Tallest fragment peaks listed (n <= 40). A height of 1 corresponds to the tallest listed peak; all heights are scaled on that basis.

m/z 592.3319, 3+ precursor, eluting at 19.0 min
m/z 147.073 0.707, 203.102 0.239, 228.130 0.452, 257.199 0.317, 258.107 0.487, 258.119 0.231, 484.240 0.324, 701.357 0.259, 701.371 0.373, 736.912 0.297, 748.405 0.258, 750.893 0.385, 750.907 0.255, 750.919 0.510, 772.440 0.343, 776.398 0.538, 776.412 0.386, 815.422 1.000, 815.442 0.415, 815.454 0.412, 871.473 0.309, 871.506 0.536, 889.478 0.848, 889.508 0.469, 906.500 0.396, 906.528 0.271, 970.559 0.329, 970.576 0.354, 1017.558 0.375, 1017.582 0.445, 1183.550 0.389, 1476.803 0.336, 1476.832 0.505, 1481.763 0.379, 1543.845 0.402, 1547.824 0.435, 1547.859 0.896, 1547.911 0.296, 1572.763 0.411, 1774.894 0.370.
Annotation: 147.07 is y1+ +Q, 772.44 is y6+, 871.51 is y7+ +V, 970.58 is y8+ +V, 1476.80 is y13+, 1547.86 is y14+ +A, 228.13 is b2+ +LN, 701.37 is y12-H2O++
Peptide call: LNAGAYSKVVQERLVQ
Reliability: high, 90%
Mods: none | Chemical formula: C78H131N23O24 | Calculated mass: 1773.9737 Da | Precursor mass error: +0.1 ppm | Explained intensity: 24% | Cleavages seen: 6 of 15 | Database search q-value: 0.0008 | Source protein: Palmitoyl-protein thioesterase 1 (PPT1, P50897) | Location: 167-182 | Taxon: Homo sapiens | Neutral mass: 1773.974 Da

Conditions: The biological material was derived from Homo sapiens. The sample: run type: fraction series; strain: IHW09031; material: HLA-homozygous B lymphoblastoid cells; medium: RPMI with 15% fetal bovine serum and sodium pyruvate; extract: HLA-DQ-bound peptides (SPVL3 antibody affinity eluate); fraction: RP-HPLC fraction 21. Data were acquired on peptides that had not been treated with a protease. Note that the instrument was TripleTOF 5600.